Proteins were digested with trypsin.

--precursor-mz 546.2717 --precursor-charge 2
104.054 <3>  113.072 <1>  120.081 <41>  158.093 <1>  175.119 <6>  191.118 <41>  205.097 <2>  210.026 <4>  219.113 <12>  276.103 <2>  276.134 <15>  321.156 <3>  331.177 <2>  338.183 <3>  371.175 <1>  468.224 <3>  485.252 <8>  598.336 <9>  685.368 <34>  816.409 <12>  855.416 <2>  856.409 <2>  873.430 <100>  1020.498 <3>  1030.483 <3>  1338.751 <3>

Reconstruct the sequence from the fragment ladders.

The neutral mass of the precursor (m/z 546.2717, 2+) is 1090.529 Da.

Reading the y ions from the C-terminus, with water plus a proton (19.018) as the start:
y1 175.119: +156.101 = R
y2 338.183: +163.064 = Y
y3 485.252: +147.069 = F
y4 598.336: +113.084 = L/I
y5 685.368: +87.032 = S
y6 816.409: +131.041 = M
y7 873.430: +57.021 = G
y8 1020.498: +147.068 = F
Between the last y ion and the whole peptide (MH+): 71.04 = A

b series read N-terminus first; origin at a proton (1.007):
b2 219.113: +218.106 = a gap, perhaps A + F
b3 276.134: +57.021 = G

The match is AFGMSLFYR (calculated mass 1090.527 Da). Note that the steps do not separate L from I.

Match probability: 0.99
Annotation: 104.054 -> imm. M, 120.081 -> imm. F, 158.093 -> y1-NH3, 175.119 -> y1, 191.118 -> a2, 205.097 -> internal FG, 219.113 -> b2, 276.103 -> internal GMS, 276.134 -> b3, 321.156 -> y2-NH3, 338.183 -> y2, 468.224 -> y3-NH3, 485.252 -> y3, 598.336 -> y4, 685.368 -> y5, 816.409 -> y6, 855.416 -> y7-H2O, 856.409 -> y7-NH3, 873.430 -> y7, 1020.498 -> y8